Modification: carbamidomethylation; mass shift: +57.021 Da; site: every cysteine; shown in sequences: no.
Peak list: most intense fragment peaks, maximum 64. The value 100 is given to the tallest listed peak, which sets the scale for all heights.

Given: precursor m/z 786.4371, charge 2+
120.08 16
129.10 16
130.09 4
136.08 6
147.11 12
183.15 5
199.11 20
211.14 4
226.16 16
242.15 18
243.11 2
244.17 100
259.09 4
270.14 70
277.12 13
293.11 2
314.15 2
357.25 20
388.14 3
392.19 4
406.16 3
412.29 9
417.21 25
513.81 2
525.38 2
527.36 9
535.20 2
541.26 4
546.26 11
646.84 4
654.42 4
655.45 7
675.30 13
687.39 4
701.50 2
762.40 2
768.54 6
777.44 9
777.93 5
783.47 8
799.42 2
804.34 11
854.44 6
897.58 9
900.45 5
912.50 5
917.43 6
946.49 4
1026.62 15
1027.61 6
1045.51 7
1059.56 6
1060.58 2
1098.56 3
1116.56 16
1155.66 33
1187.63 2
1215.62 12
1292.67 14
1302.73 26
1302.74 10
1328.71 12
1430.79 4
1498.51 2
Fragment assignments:
- y1 +K, 147.11
- y2 +P, 244.17
- y3 +L, 357.25
- y5 +AV, 527.36
- y6 +K, 655.45
- y8 +EL, 897.58
- y9 +E, 1026.62
- y9++, 513.81
- y10 +E, 1155.66
- y11 +F, 1302.73
- y12++ +A, 687.39
- y13 +G, 1430.79
- b2 +[+27.9949]-IG, 199.11
- b3 +A, 270.14
- b4 +F, 417.21
- b5 +E, 546.26
- b6 +E, 675.30
- b7 +E, 804.34
- b8 +L, 917.43
- b10 +KA, 1116.56
- b11 +V, 1215.62
- b12 +L, 1328.71
- y1-H2O, 129.10
- y1-NH3, 130.09
- y2-H2O, 226.16
- b10-H2O, 1098.56
- a3, 242.15
- a11, 1187.63
- p-H2O++, 777.44
- p-NH3++, 777.93
- int. LP-CO, 183.15
- int. LP, 211.14
- int. EE, 259.09
- int. FE, 277.12
- int. EEE, 388.14
- int. FEE, 406.16
- int. LKAV, 412.29
- int. FEEE, 535.20
- imm. F, 120.08
Candidate: [+27.9949]-IGAFEEELKAVLPK
Probability: 90%
Modified residues: formylation on the N-terminus
Molecular formula: C73H118N16O22
Share of listed intensity explained: 83%
Cleavages seen: 13 of 13

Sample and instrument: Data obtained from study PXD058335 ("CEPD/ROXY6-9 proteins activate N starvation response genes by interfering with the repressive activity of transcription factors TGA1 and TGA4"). Sample source (organism): Arabidopsis thaliana. Recorded for this sample: strain: Col-0; material: root; treatment: biotin 150 µM, 1 h; extract: streptavidin pull-down of biotinylated proteins. For digestion, trypsin was used. For these measurements the instrument was Q Exactive HF. Charge deconvolution was applied to those fragments whose charge was readable.